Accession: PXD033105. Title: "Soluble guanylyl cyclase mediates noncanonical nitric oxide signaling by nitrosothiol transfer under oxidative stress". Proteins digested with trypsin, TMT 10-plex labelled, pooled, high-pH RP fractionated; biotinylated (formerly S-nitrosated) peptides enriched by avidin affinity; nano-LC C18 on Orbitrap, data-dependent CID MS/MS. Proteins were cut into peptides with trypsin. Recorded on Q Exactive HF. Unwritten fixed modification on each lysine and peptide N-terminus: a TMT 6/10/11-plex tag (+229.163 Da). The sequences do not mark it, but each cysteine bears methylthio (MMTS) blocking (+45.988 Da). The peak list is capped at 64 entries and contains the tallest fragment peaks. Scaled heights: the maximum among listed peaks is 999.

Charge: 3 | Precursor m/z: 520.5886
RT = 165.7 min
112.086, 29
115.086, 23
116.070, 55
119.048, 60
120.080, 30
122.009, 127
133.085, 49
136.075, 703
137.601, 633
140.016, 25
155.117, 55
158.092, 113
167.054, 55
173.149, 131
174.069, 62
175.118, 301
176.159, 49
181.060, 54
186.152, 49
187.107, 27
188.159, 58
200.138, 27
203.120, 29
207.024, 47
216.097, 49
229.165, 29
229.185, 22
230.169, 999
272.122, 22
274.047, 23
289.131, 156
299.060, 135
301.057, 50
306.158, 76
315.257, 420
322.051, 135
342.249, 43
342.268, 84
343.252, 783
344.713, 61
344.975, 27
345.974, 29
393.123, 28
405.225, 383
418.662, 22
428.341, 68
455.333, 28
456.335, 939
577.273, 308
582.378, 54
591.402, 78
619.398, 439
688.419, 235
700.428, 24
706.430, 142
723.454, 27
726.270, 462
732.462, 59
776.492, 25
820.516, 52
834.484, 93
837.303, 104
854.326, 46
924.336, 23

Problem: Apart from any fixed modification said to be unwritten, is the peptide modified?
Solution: Negative.

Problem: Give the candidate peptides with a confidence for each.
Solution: ILYSQCGDVMR
Assignment confidence: secure

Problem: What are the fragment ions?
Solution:
| m/z | ion |
|---|---|
| 112.086 | imm R-NH3 |
| 136.075 | imm Y |
| 158.092 | y(1)-NH3 |
| 175.118 | y(1) |
| 207.024 | internal CG |
| 216.097 | internal SQ |
| 230.169 | tag ion |
| 272.122 | internal GDV |
| 289.131 | y(2)-NH3 |
| 306.158 | y(2) |
| 315.257 | a(1) |
| 322.051 | internal CGD |
| 343.252 | b(1) |
| 405.225 | y(3) |
| 418.662 | y(7)-H2O++ |
| 428.341 | a(2) |
| 456.335 | b(2) |
| 577.273 | y(5) |
| 591.402 | a(3) |
| 619.398 | b(3) |
| 688.419 | b(4)-H2O |
| 706.430 | b(4) |
| 726.270 | y(6) |
| 834.484 | b(5) |
| 837.303 | y(7)-NH3 |
| 854.326 | y(7) |
| 924.336 | y(8)-NH3 |

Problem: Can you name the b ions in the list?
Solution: b1, b2, b3, b4 and b5.

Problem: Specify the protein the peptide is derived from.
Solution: Myosin light polypeptide 6 (Myl6, Q60605, Mus musculus), residues 27 to 37 (shared; other genes: 3).

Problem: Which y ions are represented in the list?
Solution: y1, y2, y3, y5, y6 and y7.

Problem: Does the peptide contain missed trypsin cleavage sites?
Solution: None.